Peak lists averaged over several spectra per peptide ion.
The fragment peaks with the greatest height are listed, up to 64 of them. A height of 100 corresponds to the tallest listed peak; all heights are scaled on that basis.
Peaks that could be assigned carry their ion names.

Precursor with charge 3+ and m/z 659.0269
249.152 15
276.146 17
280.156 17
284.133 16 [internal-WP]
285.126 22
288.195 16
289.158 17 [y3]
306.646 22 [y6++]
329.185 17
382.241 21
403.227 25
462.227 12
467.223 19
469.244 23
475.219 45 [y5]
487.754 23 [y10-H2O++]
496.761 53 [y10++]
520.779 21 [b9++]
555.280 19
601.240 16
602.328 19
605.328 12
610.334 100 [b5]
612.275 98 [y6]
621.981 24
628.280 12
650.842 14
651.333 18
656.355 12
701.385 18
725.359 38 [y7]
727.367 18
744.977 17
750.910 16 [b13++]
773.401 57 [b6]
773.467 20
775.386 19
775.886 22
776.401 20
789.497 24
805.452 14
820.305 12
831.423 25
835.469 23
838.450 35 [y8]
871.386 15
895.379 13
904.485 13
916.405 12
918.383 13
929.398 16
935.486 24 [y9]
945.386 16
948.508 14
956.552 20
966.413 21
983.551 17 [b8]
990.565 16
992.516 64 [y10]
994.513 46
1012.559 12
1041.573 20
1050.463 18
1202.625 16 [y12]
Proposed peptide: RWPAVYPIGPLIHADGGR (high)
Mods: none | Order taken from the database: R1-V5, P7-I8, A14-D15, G16-R18

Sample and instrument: The sample comes from Zea mays. Fragmentation was carried out by CID.